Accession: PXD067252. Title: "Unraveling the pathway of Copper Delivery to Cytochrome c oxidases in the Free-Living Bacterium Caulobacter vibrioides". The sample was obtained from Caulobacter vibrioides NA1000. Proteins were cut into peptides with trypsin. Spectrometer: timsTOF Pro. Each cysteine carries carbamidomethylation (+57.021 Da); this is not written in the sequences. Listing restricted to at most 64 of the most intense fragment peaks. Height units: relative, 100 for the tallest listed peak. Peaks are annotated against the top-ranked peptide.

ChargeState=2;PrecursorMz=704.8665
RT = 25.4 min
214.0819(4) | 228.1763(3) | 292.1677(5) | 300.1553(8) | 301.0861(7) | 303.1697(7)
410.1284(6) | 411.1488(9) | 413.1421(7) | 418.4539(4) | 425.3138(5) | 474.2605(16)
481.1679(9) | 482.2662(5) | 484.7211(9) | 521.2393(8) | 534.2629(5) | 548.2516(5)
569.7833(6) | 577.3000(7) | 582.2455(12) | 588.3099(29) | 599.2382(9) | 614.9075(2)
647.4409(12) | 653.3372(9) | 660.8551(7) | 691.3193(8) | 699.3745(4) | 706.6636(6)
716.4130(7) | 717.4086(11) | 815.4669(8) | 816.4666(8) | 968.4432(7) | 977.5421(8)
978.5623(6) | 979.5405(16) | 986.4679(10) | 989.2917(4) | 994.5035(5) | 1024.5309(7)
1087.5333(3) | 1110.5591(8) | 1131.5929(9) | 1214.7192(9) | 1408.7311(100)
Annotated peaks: b3 (300.1553) | y4 (474.2605) | y5 (588.3099) | y6-NH3 (699.3745) | y6 (716.4130) | y7 (815.4669) | y7 isotope (816.4666) | prec (1408.7311)
Proposed peptides:
- LADMYVKNEVAR	0.90
Modified residues: none | Mass error: +0.3 ppm | Share of listed intensity explained: 39% | Backbone bonds with an ion: 5 of 11 | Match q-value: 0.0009 | Protein's organism: Caulobacter vibrioides | Observed mass: 1407.718 Da